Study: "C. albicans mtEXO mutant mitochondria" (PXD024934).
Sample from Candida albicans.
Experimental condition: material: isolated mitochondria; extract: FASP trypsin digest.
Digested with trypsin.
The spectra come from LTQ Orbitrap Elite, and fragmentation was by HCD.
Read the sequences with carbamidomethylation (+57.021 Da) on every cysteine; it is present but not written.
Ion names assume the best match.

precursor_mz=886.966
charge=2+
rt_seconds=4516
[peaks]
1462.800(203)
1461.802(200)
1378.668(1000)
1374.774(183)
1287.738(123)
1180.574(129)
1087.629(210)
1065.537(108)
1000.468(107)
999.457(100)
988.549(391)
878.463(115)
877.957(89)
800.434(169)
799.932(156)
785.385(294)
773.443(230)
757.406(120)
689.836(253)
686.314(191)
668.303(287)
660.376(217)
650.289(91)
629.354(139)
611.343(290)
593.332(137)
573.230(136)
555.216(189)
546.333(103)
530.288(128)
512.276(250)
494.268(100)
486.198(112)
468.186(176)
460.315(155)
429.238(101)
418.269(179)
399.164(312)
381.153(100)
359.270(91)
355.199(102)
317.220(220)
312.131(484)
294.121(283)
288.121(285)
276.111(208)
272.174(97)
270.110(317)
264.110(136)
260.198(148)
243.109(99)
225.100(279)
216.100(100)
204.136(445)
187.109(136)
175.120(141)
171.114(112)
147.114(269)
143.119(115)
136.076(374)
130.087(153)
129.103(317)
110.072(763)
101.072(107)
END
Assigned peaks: 101.072 (immonium Q) | 110.072 (immonium H) | 129.103 (y1-H2O+) | 130.087 (y1-NH3+) | 143.119 (internal LG-CO) | 147.114 (y1+) | 171.114 (internal LG) | 187.109 (y2-NH3+) | 204.136 (y2+) | 216.100 (internal SQ) | 225.100 (internal SH) | 243.109 (internal NQ) | 294.121 (b3-H2O+) | 312.131 (b3+) | 317.220 (y3+) | 381.153 (b4-H2O+) | 399.164 (b4+) | 418.269 (y4+) | 468.186 (b5-H2O+) | 486.198 (b5+) | 546.333 (y5+) | 555.216 (b6-H2O+) | 573.230 (b6+) | 660.376 (y6+) | 668.303 (b7-H2O+) | 686.314 (b7+) | 785.385 (b8+) | 799.932 (y15++) | 800.434 (y15++ isotope) | 877.957 (precursor-H2O++) | 878.463 (precursor-NH3++) | 988.549 (y9+) | 1000.468 (b10+) | 1087.629 (y10+) | 1287.738 (y12+) | 1374.774 (y13+) | 1461.802 (y14+) | 1462.800 (y14+ isotope)
Assignment: SSHSSSLVSQLNQTLGK - 99%
PTMs: none
Bonds covered: 14 of 16
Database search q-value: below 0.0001
From protein: Adenylate kinase isoenzyme 6 homolog HBR1 (HBR1, Q8TG40)
Residues: 23-39
Observed mass: 1771.917 Da
Order taken from the database: S9-Q10